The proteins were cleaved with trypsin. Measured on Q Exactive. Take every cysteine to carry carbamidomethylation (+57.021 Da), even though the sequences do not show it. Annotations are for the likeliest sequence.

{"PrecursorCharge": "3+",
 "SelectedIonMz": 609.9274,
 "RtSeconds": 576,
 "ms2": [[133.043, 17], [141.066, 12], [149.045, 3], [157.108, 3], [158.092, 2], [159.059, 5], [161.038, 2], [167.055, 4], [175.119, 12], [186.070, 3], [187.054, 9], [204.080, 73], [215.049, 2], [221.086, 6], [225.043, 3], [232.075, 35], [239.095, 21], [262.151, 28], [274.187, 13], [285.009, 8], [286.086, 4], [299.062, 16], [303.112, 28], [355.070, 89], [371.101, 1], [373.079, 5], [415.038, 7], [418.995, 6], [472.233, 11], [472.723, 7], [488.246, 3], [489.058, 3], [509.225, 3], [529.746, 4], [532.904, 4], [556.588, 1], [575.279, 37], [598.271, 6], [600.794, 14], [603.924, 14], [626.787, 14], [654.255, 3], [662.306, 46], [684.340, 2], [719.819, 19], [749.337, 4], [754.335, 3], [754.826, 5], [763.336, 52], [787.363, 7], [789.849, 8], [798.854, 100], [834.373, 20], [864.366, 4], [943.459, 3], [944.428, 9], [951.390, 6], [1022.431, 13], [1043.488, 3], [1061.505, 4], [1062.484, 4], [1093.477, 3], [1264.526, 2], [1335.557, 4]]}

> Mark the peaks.
a1+ (133.04), y1-H2O+ (157.11), y1-NH3+ (158.09), y1+ (175.12), a2+ (204.08), b2+ (232.08), y2+ (262.15), b3+ (303.11), y8++ (472.23), y4+ (488.25), y14+++ (509.23), y9++ (529.75), y15+++ (532.90), y16+++ (556.59), y5+ (575.28), y10++ (598.27), precursor-H2O+++ (603.92), y11++ (626.79), y12++ (662.31), y13++ (719.82), y14-H2O++ (754.34), y14-NH3++ (754.83), y14++ (763.34), y7+ (787.36), y15-H2O++ (789.85), y15++ (798.85), y16++ (834.37), y8+ (943.46)

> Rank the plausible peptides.
CAASDAGHDRPDSPESR - almost certain